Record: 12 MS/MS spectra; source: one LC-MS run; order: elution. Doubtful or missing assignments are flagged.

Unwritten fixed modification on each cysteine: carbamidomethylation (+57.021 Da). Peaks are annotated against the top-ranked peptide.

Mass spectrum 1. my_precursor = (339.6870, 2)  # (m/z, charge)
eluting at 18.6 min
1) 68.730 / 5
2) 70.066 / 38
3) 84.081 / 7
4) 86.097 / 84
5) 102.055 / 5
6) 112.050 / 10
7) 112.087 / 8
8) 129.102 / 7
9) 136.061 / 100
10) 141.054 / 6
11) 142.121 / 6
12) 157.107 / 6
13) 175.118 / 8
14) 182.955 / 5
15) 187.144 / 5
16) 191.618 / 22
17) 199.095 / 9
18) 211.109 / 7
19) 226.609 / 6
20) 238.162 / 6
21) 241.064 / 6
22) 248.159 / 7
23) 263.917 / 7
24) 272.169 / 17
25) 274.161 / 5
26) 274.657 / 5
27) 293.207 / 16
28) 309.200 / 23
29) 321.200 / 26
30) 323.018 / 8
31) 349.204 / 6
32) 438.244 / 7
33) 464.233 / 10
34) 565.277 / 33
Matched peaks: 86.097 [immonium L/I]
Sequence: TASTVSL
Probability correct: 0.60
Close rivals: -

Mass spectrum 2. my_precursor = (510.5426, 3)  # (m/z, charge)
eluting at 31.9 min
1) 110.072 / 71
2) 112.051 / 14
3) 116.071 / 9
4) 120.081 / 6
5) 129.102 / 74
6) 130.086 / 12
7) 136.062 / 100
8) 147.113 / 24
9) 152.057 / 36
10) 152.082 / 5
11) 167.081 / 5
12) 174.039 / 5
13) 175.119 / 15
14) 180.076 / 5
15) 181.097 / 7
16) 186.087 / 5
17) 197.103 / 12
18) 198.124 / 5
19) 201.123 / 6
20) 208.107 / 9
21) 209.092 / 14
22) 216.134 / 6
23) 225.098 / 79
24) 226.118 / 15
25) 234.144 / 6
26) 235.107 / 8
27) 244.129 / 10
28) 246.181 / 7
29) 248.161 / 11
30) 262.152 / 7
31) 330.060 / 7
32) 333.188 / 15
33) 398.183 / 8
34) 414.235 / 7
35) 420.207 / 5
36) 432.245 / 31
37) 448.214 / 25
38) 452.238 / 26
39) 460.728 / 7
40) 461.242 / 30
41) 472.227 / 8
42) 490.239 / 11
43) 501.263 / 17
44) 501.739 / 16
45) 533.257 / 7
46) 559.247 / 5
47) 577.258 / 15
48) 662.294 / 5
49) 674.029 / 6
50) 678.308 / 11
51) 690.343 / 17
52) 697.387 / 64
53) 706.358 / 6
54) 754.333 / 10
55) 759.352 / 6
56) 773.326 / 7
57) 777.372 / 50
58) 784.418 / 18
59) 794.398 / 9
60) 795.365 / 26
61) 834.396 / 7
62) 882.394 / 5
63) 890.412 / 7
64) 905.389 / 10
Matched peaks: 448.214 [y4], 333.188 [y3], 577.258 [y5], 175.119 [y1], 678.308 [y6], 754.333 [b8-H3PO4], 262.152 [y2], 559.247 [y5-H2O]
Sequence: KGPASDS(ph)ETEDASR
Probability correct: 0.60
Close rivals: KGPAS(ph)DSETEDASR (0.25)
The doubt is over which residue is modified.

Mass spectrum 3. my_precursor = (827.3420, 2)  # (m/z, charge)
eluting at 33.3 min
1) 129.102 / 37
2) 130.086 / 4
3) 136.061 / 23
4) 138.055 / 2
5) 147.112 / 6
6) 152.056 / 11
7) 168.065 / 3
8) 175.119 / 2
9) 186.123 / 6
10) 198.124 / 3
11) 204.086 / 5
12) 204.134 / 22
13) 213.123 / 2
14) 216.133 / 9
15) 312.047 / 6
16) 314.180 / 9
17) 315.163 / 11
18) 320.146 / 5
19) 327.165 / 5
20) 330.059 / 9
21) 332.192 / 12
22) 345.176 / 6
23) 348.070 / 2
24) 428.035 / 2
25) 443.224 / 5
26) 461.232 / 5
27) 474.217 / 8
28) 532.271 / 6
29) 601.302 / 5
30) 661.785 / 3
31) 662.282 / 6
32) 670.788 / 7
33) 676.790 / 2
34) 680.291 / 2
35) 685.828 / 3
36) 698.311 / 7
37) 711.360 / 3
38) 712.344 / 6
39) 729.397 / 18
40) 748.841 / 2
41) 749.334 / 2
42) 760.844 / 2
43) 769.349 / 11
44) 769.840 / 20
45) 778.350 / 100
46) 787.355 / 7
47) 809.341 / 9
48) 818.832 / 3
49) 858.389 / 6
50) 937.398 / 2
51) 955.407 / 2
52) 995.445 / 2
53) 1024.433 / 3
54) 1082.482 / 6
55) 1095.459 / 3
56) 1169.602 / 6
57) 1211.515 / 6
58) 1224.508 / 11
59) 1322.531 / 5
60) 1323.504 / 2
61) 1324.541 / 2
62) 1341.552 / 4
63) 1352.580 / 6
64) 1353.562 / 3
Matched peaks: 778.350 [precursor-H3PO4++], 129.102 [y1-H2O], 204.134 [y2], 332.192 [y3], 1224.508 [b11-H3PO4], 315.163 [y3-NH3], 314.180 [y3-H2O], 216.133 [b2], 809.341 [b7-H2O], 474.217 [b4], 698.311 [b6], 670.788 [y12-H3PO4++], 147.112 [y1], 345.176 [b3], 858.389 [y8-H3PO4], 1352.580 [b12-H3PO4], 1211.515 [y11-H3PO4], 1082.482 [y10-H3PO4], 186.123 [y2-H2O], 532.271 [y5], 327.165 [b3-H2O], 461.232 [y4], 443.224 [y4-H2O], 130.086 [y1-NH3], 1024.433 [b9-H3PO4], 818.832 [precursor-NH3++], 198.124 [b2-H2O], 1095.459 [b10-H3PO4], 680.291 [b6-H2O], 955.407 [b8], 995.445 [y9-H3PO4], 676.790 [b12-H3PO4++], 937.398 [b8-H2O]
Sequence: SKEESHEQS(ph)AEQGK
Probability correct: 0.99
Close rivals: -

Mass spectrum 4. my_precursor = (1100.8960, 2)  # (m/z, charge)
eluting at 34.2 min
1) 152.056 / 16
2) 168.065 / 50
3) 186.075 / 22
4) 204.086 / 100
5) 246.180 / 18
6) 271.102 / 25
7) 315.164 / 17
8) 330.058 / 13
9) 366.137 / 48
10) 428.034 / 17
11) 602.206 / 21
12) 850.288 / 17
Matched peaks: 315.164 [b3]
Sequence: LNSS(ph)DDGT(ph)QGCMGLPCVVM
Probability correct: 0.25
Close rivals: LNS(ph)S(ph)DDGTQGCMGLPCVVM (0.20); LNS(ph)SDDGT(ph)QGCMGLPCVVM (0.15)
The doubt is over which residue is modified.

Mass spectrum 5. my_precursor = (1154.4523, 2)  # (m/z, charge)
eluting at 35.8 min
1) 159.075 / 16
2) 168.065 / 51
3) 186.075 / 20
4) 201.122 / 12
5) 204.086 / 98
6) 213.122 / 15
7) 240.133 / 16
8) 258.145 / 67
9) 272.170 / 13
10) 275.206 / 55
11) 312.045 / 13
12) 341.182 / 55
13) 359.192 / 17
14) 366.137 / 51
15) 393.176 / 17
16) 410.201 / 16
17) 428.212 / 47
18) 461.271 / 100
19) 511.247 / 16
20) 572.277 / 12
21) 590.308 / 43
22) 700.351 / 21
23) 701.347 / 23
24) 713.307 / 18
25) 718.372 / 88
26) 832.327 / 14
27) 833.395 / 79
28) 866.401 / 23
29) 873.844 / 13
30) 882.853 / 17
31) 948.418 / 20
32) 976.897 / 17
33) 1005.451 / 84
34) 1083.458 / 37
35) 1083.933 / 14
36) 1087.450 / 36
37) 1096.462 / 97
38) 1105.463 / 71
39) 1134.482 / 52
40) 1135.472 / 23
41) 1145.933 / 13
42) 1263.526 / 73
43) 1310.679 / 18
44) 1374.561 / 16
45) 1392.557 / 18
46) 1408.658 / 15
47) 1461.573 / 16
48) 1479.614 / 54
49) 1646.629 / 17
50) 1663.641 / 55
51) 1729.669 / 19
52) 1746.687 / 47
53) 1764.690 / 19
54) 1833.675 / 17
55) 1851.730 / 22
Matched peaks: 461.271 [y4], 718.372 [y6], 1005.451 [y9], 833.395 [y7], 1263.526 [y11], 1105.463 [precursor-H3PO4++], 258.145 [b3], 1663.641 [y15-H3PO4], 341.182 [b4-H2O], 275.206 [y2], 1479.614 [y13], 1134.482 [y10], 428.212 [b5-H2O], 590.308 [y5], 701.347 [y6-NH3], 1851.730 [y17-H3PO4], 700.351 [y6-H2O], 948.418 [y8], 1764.690 [y16-H3PO4], 1392.557 [y12], 359.192 [b4], 976.897 [y18-H3PO4++], 882.853 [y16-H3PO4++], 1374.561 [y12-H2O], 1461.573 [y13-H2O], 240.133 [b3-H2O], 159.075 [b2], 832.327 [y15-H3PO4++], 1145.933 [precursor-NH3++], 201.122 [int(VT)]
Sequence: TGVTSTS(ph)DSEEEGDDQEGEKK
Probability correct: 0.80
Close rivals: TGVTSTSDS(ph)EEEGDDQEGEKK (0.15)
The doubt is over which residue is modified.

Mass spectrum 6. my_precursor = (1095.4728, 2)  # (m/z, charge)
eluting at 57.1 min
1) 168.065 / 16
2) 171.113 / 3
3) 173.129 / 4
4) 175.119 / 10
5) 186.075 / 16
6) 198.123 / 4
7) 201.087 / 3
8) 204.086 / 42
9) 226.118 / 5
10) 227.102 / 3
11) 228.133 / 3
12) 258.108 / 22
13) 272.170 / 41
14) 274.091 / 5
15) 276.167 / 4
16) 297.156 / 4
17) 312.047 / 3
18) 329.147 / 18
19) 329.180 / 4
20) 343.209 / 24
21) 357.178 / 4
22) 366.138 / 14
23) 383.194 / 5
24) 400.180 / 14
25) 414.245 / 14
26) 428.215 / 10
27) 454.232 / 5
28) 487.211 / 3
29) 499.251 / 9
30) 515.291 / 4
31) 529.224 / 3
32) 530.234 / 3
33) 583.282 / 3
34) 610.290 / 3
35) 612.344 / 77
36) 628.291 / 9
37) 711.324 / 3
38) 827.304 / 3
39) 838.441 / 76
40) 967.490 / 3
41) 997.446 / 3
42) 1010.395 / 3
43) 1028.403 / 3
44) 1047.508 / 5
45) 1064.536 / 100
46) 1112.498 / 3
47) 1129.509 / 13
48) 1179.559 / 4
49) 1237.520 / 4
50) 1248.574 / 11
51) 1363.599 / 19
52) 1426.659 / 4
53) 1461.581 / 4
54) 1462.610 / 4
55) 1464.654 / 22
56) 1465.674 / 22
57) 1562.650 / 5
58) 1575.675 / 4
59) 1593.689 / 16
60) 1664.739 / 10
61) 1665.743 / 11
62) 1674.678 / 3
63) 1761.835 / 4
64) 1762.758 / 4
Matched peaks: 1064.536 [y10], 612.344 [y6], 838.441 [y8], 272.170 [y2], 343.209 [y3], 1464.654 [y14-H3PO4], 258.108 [int(AGE)], 1363.599 [y13-H3PO4], 329.147 [int(AGEA)], 1593.689 [y15-H3PO4], 414.245 [y4], 1248.574 [y12-H3PO4], 1665.743 [y16-H3PO4 iso1], 428.215 [b5], 175.119 [y1], 1664.739 [y16-H3PO4], 628.291 [b7], 499.251 [b6], 1562.650 [y14], 1047.508 [y10-NH3], 357.178 [b4], 329.180 [a4], 1461.581 [y13], 515.291 [y5], 1179.559 [y11], 1674.678 [y15-NH3], 171.113 [b2], 201.087 [int(EA)], 1010.395 [y19++], 610.290 [b7-H2O], 967.490 [y9], 228.133 [b3], 711.324 [b8-H2O], 227.102 [int(PE)], 1028.403 [b11-H3PO4]
Sequence: VAGEAAETDS(ph)DPEPEPTAAPR
Probability correct: 0.90
Close rivals: -

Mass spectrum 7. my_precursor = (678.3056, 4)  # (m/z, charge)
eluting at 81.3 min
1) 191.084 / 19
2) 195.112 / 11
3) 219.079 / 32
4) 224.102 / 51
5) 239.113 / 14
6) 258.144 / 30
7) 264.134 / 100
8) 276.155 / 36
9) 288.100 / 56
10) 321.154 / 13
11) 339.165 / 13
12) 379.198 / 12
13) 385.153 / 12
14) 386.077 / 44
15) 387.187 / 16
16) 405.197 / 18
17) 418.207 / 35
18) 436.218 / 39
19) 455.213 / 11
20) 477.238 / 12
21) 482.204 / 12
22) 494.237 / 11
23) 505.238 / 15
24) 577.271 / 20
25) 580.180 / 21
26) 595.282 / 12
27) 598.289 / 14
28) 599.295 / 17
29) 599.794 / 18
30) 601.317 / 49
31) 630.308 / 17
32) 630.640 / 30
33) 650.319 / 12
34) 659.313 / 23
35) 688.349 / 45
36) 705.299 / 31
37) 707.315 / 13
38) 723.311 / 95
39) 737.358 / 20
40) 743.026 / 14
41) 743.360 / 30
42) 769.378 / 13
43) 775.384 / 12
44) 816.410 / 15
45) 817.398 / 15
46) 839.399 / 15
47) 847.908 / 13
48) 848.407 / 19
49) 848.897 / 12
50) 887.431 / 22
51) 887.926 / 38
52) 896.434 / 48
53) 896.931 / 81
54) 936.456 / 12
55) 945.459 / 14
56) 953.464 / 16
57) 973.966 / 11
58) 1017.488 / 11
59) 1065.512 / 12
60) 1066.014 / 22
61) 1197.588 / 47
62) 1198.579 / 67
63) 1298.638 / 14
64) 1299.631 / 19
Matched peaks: 705.299 [y20+++], 659.313 [y6], 817.398 [y16++], 973.966 [y19++]
Sequence: GPPTLMS(ph)PESPTLGEGAHPDWPGGSR
Probability correct: 0.35
Close rivals: DLQGAM(ox)DDLDADMKEAESVRNGWK (0.15); GPPTLMSPES(ph)PTLGEGAHPDWPGGSR (0.05); GPPT(ph)LMSPESPTLGEGAHPDWPGGSR (0.05)

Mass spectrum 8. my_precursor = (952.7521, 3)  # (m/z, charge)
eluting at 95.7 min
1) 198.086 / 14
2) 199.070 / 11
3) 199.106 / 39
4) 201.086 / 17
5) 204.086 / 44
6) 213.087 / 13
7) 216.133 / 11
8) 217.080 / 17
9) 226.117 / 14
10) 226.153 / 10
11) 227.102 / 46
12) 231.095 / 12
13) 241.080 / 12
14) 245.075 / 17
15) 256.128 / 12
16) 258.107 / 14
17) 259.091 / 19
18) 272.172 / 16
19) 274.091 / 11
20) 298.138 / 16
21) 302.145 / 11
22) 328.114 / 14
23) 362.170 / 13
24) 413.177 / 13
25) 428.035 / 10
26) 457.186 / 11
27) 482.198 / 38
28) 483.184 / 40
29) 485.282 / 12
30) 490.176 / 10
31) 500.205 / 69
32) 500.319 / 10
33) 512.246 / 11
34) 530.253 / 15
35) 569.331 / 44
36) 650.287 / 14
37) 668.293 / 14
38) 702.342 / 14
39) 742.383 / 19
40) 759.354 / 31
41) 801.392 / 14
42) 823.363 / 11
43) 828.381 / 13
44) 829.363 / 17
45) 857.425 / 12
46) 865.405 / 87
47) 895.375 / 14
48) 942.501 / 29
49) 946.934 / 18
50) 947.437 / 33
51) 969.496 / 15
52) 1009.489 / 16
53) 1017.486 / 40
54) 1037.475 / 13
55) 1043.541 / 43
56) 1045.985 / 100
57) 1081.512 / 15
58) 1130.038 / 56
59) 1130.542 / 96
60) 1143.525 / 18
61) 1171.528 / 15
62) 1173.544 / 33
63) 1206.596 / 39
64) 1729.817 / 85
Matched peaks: 1045.985 [y18++], 1130.542 [y20++ iso1], 865.405 [y15++], 1729.817 [y15], 500.205 [b6-H3PO4], 1130.038 [y20++], 1043.541 [y9], 1206.596 [y10], 199.106 [int(PT)], 947.437 [y16++ iso1], 1173.544 [y21++], 942.501 [y8], 742.383 [y6], 946.934 [y16++], 272.172 [y2], 1081.512 [y19++], 668.293 [b8-H3PO4], 198.086 [b3-H2O], 258.107 [int(EQ)], 362.170 [int(PTY)], 1037.475 [y18-NH3++], 413.177 [b5-H3PO4], 256.128 [int(SPA)], 485.282 [y4]
Sequence: GSAS(ph)QSPAPTYPSDSHYTSLEQNVPR
Probability correct: 0.40
Close rivals: GS(ph)ASQSPAPTYPSDSHYTSLEQNVPR (0.35); GSASQS(ph)PAPTYPSDSHYTSLEQNVPR (0.15)
The doubt is over which residue is modified.

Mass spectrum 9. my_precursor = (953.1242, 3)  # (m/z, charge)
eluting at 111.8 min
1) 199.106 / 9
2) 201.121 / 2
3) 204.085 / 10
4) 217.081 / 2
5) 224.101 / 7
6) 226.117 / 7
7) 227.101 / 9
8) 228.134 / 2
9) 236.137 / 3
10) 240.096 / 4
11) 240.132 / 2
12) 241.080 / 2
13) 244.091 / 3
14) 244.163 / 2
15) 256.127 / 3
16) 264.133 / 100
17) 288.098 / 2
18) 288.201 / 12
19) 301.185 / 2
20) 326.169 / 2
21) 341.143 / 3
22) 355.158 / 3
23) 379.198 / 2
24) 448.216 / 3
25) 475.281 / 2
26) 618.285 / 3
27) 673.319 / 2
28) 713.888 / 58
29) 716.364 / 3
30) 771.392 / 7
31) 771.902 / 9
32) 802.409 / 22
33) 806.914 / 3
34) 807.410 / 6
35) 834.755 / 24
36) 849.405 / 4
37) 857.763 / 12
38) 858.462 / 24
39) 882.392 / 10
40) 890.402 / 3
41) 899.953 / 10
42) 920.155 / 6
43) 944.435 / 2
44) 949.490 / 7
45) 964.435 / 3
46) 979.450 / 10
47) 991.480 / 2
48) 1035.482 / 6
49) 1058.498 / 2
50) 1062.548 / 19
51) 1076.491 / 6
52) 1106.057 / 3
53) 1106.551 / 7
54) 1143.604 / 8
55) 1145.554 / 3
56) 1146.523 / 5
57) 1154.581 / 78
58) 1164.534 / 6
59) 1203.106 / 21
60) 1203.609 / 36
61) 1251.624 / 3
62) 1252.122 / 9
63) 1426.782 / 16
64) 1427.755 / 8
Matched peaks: 1154.581 [y22++], 713.888 [y14++], 1203.609 [y23++ iso1], 834.755 [y24+++], 1203.106 [y23++], 1062.548 [y20++], 1426.782 [y14], 899.953 [y17++], 1252.122 [y24++ iso1], 949.490 [y18++], 771.392 [y15++], 1106.551 [y21++ iso1], 1145.554 [y22-H2O++], 1251.624 [y24++], 256.127 [int(SAP)], 355.158 [b4-H3PO4], 716.364 [y7], 806.914 [y16++], 1106.057 [y21++], 326.169 [int(PEV)]
Sequence: STS(ph)PPPSPEVWADSRSPGIISQASAPR
Probability correct: 0.40
Close rivals: S(ph)TSPPPSPEVWADSRSPGIISQASAPR (0.35); ST(ph)SPPPSPEVWADSRSPGIISQASAPR (0.10)
The doubt is over which residue is modified.

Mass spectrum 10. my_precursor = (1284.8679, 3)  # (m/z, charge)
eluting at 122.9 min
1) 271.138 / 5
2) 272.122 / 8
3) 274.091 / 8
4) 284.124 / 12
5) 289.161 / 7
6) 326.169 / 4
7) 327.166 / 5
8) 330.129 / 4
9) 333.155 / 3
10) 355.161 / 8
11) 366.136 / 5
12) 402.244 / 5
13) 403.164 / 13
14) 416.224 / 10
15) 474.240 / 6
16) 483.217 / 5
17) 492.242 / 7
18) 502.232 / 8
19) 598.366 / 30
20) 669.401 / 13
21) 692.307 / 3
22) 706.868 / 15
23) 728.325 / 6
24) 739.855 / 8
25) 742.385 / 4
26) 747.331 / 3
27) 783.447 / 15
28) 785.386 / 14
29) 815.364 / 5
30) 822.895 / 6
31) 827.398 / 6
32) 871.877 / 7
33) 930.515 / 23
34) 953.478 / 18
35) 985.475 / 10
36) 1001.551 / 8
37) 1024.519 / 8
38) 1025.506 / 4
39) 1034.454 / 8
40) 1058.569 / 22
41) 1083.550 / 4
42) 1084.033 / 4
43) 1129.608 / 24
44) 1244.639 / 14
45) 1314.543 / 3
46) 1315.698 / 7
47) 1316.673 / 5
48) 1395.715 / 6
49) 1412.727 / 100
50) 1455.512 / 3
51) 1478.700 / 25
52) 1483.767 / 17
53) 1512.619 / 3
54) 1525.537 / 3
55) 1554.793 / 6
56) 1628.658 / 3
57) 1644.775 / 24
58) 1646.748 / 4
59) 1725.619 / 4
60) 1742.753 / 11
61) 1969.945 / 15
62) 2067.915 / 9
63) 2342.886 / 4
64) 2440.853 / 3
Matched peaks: 1412.727 [y14], 598.366 [y5], 1129.608 [y11], 930.515 [y8], 1058.569 [y10], 1483.767 [y15], 783.447 [y7], 706.868 [y14++], 1244.639 [y12], 669.401 [y6], 284.124 [int(PAD)], 1742.753 [y33-H3PO4++], 272.122 [int(EAA)], 1001.551 [y9], 355.161 [int(APAD)], 289.161 [y2], 1554.793 [y16], 1395.715 [y14-NH3], 402.244 [y3], 271.138 [b3], 483.217 [int(PADAGA)], 742.385 [y15++], 1725.619 [b15], 2342.886 [b22-H3PO4], 330.129 [int(AEE)], 1314.543 [b12], 1512.619 [b14-H3PO4], 333.155 [int(NFA)], 747.331 [b7], 2440.853 [b22]
Sequence: GVNFAEEPMHSDS(ph)EDGEEEEAAPADAGAFNAPVINR
Probability correct: 0.90
Close rivals: GVNFAEEPMHS(ph)DSEDGEEEEAAPADAGAFNAPVINR (0.10)
The doubt is over which residue is modified.

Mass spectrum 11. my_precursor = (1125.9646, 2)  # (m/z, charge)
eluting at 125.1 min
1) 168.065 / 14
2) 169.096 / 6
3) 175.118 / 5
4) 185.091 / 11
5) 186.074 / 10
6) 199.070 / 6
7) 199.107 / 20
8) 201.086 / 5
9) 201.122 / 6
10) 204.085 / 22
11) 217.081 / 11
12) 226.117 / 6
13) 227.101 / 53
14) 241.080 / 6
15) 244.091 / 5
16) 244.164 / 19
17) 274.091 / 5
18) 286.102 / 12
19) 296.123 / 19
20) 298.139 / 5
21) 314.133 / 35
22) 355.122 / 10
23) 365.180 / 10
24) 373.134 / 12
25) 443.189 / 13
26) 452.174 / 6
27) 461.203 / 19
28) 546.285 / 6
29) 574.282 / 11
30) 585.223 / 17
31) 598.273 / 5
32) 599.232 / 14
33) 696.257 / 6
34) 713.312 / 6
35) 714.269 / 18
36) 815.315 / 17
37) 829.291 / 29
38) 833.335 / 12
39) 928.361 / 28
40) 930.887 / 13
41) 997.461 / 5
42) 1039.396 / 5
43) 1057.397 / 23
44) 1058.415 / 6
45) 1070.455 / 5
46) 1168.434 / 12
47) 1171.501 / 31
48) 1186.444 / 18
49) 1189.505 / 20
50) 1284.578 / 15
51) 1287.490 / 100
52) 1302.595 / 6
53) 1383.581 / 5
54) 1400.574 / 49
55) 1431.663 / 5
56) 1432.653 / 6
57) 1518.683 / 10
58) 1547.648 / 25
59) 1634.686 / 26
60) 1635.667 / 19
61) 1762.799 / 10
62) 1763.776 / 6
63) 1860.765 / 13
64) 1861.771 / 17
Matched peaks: 1287.490 [y11], 227.101 [int(PE)], 1400.574 [y12], 314.133 [int(SPE)], 829.291 [y7], 928.361 [y8], 1634.686 [y14], 1547.648 [y13], 1057.397 [y9], 1189.505 [y11-H3PO4], 199.107 [int(PE-CO)], 461.203 [int(PESF)], 244.164 [y2], 296.123 [int(SPE-H2O)], 714.269 [y6], 1186.444 [y10], 585.223 [y5], 1861.771 [y16 iso1], 599.232 [b6-H2O], 930.887 [y16++], 1860.765 [y16], 1168.434 [y10-H2O], 373.134 [b4-H2O], 286.102 [b3-H2O], 574.282 [int(PESFI)], 217.081 [b2], 185.091 [int(SP)], 1762.799 [y16-H3PO4], 1302.595 [y12-H3PO4], 199.070 [b2-H2O], 696.257 [y6-H2O], 1039.396 [y9-H2O]
Sequence: ESSSPESFITEEVDESSS(ph)PK
Probability correct: 0.80
Close rivals: ESSSPESFITEEVDESS(ph)SPK (0.10); ESSSPESFITEEVDES(ph)SSPK (0.05)
The doubt is over which residue is modified.

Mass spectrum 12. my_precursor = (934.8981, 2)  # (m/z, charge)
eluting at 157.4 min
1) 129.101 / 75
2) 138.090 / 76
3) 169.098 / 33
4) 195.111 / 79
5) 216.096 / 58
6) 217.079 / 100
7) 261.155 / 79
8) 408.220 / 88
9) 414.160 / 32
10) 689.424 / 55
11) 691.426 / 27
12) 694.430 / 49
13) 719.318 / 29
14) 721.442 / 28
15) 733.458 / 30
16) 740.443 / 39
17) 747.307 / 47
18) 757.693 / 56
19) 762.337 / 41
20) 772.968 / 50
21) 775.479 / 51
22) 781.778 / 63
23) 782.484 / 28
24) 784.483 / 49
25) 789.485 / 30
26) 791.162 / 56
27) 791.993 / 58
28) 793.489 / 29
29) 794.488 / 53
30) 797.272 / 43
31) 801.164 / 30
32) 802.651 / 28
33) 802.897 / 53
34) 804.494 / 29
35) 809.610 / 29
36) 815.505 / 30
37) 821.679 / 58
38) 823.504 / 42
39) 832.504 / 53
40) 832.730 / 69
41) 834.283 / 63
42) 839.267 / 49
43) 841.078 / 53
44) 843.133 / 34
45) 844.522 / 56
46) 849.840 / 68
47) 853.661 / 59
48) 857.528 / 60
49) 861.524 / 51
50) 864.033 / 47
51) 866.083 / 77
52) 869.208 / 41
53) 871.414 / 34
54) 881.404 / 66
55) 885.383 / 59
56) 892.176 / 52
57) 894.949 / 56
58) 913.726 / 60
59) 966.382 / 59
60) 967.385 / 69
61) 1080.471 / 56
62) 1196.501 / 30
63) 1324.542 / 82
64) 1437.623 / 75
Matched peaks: 1324.542 [y10], 261.155 [y2], 1437.623 [y11], 967.385 [y7], 885.383 [b8-NH3], 1080.471 [y8], 414.160 [b4-H2O], 719.318 [y11++]
Sequence: TDSQLEDLGY(ph)CVFNK
Probability correct: 0.90
Close rivals: -

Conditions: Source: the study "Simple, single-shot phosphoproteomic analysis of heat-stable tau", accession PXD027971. Organisms in this study: Macaca mulatta and Rattus norvegicus. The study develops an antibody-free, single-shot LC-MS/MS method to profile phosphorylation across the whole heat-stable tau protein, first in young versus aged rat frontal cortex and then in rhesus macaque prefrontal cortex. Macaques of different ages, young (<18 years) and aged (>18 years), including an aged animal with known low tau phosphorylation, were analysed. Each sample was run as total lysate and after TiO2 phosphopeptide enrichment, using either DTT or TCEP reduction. The protease used was trypsin. MS/MS acquired on Q Exactive.